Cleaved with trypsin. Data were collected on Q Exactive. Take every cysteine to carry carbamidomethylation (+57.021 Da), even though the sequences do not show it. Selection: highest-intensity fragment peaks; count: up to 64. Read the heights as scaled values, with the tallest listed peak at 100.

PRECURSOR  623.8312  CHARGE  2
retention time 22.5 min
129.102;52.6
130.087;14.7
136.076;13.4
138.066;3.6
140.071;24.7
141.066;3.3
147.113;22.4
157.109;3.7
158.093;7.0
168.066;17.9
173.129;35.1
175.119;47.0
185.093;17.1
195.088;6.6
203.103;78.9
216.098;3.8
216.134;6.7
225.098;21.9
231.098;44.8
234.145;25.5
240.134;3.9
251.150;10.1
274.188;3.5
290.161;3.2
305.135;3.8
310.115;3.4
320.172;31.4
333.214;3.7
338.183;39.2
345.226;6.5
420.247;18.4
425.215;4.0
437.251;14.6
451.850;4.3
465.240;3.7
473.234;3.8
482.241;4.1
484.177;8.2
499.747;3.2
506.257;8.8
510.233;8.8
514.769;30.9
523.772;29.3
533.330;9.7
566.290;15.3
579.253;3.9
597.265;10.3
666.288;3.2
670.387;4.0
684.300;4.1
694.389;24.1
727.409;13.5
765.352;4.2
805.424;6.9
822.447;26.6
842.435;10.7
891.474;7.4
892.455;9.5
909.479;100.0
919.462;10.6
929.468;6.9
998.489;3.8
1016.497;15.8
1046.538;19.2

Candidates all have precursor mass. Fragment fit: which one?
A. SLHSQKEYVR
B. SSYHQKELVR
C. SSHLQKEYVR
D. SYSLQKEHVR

The answer is A, SLHSQKEYVR. How many b and y ions does each candidate match? 11 for A, 2 for B, 7 for C and 2 for D.

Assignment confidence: very strong, 99%
Annotation: 175.119 y1, 274.188 y2, 437.251 y3, 566.290 y4, 694.389 y5, 822.447 y6, 909.479 y7, 1046.538 y8, 523.772 y8++, 338.183 b3, 425.215 b4, 157.109 y1-H2O, 158.093 y1-NH3, 805.424 y6-NH3, 891.474 y7-H2O, 892.455 y7-NH3, 514.769 y8-H2O++, 320.172 b3-H2O, 173.129 a2, 216.098 internal SQ, 225.098 internal HS, 251.150 internal LH, 473.234 internal SQKE, 136.076 imm. Y